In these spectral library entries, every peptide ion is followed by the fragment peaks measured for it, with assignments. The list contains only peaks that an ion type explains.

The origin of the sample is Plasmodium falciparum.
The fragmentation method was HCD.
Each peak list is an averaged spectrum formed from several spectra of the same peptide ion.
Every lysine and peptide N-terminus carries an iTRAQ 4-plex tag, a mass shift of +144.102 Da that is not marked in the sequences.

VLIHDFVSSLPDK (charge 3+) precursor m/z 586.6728
110.072 (I=194) Imm-H
145.109 (I=118) intact tag
173.129 (I=23) internal-SL-CO
199.182 (I=38) internal-LI-CO
201.125 (I=19) internal-SL
227.177 (I=25) internal-LI
235.109 (I=35) internal-DF-CO
244.178 (I=30) b1
252.153 (I=97) y3++
253.095 (I=51) internal-HD
263.104 (I=25) internal-DF
291.217 (I=714) y1
304.208 (I=195) b4++
357.264 (I=99) b2
361.722 (I=1000) b5++
387.215 (I=17) y6-NH3++
406.245 (I=96) y2
435.257 (I=306) b6++
442.354 (I=28) a3
470.349 (I=151) b3
484.792 (I=79) b7++
503.298 (I=492) y3
519.301 (I=59) b8-H2O++
528.308 (I=20) b8++
562.820 (I=17) b9-H2O++
607.410 (I=23) b4
616.383 (I=63) y4
703.416 (I=27) y5
722.438 (I=79) b5
790.449 (I=75) y6
869.507 (I=22) b6
How sure: 0.99